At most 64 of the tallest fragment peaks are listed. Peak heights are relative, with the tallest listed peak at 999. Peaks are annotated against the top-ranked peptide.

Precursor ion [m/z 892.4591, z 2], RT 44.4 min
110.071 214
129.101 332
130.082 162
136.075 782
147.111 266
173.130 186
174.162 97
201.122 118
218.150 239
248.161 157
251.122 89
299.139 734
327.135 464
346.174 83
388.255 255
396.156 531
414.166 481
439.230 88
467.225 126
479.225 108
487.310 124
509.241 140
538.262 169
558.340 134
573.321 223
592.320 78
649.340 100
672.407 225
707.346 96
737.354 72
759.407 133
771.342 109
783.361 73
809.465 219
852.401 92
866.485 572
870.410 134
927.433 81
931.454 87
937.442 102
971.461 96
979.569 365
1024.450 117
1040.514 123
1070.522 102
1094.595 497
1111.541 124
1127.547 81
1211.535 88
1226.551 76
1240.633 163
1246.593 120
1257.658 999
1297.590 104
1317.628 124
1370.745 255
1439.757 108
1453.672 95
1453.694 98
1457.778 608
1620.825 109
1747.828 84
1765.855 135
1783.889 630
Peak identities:
  1257.658 y12
  136.075 imm Y
  299.139 a2
  1457.778 y14
  866.485 y9
  396.156 b3-H2O
  1094.595 y11
  414.166 b3
  327.135 b2
  979.569 y10
  129.101 y1-H2O
  147.111 y1
  388.255 y4
  1370.745 y13
  218.150 y2
  672.407 y7
  809.465 y8
  110.071 imm H
  1240.633 y12-NH3
  509.241 b4-H2O
  201.122 y2-NH3
  1620.825 y15
  1439.757 y14-H2O
  1297.590 b11
  1453.672 b13
  1226.551 b10
Proposed peptide: YYSIYDLGHNAVGLAK - good, 90%
Modifications: none; Monoisotopic mass: 1782.8941 Da; Error: +5.4 ppm; Explained intensity: 65%; Neutral mass: 1782.904 Da

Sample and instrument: The proteins had been digested by trypsin.